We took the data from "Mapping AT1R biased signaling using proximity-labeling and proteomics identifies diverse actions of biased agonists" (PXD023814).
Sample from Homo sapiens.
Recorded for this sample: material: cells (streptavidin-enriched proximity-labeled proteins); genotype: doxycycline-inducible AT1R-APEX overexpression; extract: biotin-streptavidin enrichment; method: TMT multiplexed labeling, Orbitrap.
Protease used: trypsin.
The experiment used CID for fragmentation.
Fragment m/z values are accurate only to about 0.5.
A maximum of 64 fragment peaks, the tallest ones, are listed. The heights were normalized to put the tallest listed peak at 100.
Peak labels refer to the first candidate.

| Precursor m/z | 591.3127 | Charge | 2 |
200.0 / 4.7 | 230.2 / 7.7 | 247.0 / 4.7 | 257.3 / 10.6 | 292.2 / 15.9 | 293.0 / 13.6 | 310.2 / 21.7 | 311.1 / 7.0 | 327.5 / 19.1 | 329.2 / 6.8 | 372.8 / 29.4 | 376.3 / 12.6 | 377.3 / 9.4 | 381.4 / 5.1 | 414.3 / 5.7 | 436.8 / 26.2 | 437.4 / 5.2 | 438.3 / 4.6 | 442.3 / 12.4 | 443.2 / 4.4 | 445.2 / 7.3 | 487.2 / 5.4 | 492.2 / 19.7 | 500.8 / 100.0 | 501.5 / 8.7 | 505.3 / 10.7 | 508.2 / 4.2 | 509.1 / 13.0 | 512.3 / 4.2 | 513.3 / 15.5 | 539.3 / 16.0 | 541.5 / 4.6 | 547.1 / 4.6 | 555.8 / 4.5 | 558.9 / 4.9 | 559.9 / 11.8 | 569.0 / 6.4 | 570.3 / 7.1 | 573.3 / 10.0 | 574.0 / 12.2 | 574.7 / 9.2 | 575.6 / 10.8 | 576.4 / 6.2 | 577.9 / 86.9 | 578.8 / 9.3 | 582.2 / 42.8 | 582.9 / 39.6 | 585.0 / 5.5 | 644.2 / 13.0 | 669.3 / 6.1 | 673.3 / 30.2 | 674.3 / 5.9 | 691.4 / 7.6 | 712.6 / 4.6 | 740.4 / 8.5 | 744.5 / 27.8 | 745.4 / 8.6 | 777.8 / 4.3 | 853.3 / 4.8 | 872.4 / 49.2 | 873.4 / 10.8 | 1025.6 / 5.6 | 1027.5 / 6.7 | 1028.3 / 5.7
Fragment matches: 310.2 y2, 509.1 y4, 669.3 y5, 740.4 y6, 853.3 y7, 329.2 b1, 442.3 b2, 513.3 b3, 673.3 b4, 744.5 b5, 872.4 b6, 292.2 y2-H2O, 414.3 a2, 582.2 precursor-H2O++, 443.2 b2 M+1, 674.3 b4 M+1, 745.4 b5 M+1, 873.4 b6 M+1
Top hit: [TMT6plex]-VIAC[Carbamidomethyl]AQQY (very high)
Modifications: a TMT 6/10/11-plex tag on the N-terminus and carbamidomethylation on C4
Precursor mass error: -0.4 ppm
Intensity explained: 32%
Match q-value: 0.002
From protein: Calmodulin-regulated spectrin-associated protein 2 (CAMSAP2, Q08AD1)
Protein positions: 157-164
Organism: Homo sapiens
Observed mass: 1180.611 Da
Cleavage: one end was not made by the enzyme
Order taken from the database: Q7-Y8